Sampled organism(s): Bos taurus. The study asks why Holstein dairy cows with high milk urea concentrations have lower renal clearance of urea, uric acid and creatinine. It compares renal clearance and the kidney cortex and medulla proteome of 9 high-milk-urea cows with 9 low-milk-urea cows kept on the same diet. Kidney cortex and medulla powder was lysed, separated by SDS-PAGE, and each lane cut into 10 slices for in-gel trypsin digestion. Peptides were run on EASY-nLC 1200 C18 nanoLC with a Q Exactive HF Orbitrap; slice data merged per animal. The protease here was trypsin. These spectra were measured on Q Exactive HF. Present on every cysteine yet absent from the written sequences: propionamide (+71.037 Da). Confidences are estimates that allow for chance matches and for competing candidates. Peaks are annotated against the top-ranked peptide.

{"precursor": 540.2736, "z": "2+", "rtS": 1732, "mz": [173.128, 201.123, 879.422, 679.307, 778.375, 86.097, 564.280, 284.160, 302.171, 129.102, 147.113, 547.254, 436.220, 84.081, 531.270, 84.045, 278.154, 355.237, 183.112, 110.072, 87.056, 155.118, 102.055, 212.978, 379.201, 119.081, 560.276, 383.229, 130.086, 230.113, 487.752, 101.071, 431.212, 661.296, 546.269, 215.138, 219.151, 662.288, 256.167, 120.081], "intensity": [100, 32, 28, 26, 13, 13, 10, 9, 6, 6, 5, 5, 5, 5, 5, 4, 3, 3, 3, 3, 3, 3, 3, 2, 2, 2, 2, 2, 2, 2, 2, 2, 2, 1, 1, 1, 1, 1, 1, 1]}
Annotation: 147.113 y1; 278.154 y2; 379.201 y3; 436.220 y4; 564.280 y5; 679.307 y6; 778.375 y7; 879.422 y8; 201.123 b2; 302.171 b3; 129.102 y1-H2O; 130.086 y1-NH3; 546.269 y5-H2O; 547.254 y5-NH3; 661.296 y6-H2O; 431.212 y8-H2O²⁺; 487.752 y9-H2O²⁺; 183.112 b2-H2O; 284.160 b3-H2O; 383.229 b4-H2O; 173.128 a2; 531.270 p-H2O²⁺; 215.138 LT internal; 84.045 imm Q-NH3; 84.081 imm K-NH3; 86.097 imm L/I; 101.071 imm Q
Suggested sequence: SLTVDQGTMK (very high, 99%)
Modified residues: none
Elemental formula: C44H78N12O17S
Explained intensity: 91%
Cleavages seen: 8 of 9
From protein: Hydroxyacylglutathione hydrolase, mitochondrial (HAGH, Q3B7M2)
Location: 41-50
Protein's organism: Bos taurus
Residues the ladder does not order: S1-L2